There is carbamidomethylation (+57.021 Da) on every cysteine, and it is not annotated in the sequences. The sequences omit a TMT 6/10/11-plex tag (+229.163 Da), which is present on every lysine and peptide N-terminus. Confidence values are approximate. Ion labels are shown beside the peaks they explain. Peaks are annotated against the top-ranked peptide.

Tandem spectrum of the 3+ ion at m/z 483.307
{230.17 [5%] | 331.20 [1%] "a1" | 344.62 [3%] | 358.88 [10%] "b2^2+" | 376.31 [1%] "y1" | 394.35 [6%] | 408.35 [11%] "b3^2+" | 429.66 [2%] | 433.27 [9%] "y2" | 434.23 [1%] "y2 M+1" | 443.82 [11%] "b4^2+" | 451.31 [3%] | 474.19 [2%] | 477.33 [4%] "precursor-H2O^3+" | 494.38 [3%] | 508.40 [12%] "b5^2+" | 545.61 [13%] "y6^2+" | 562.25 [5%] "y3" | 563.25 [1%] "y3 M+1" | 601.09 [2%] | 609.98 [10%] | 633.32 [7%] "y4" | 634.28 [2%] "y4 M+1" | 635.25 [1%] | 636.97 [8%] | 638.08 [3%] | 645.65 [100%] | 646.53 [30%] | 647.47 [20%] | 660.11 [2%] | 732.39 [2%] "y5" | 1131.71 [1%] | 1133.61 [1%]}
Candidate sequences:
* EKVAEGK (firm)
Mods: only the fixed ones
Chemical formula: C56[13C]12H117N12[15N]3O18
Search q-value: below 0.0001
From protein: Aldo-keto reductase family 1 member D1 (Akr1d1, P31210)
Position in protein: 69-75
Precursor neutral mass: 1446.899 Da

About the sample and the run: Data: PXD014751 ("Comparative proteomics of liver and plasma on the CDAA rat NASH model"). Origin (species): Rattus norvegicus. Recorded for this sample: strain: Han Wistar (RjHan:WI); time: 12 weeks on diet; diet: CDAA and CSAA animals mixed in one TMT plex. Proteins were proteolysed with trypsin. Spectra were acquired by CID fragmentation; the instrument was Orbitrap Fusion Lumos. Fragments were measured at unit resolution, so match them within 0.5 m/z.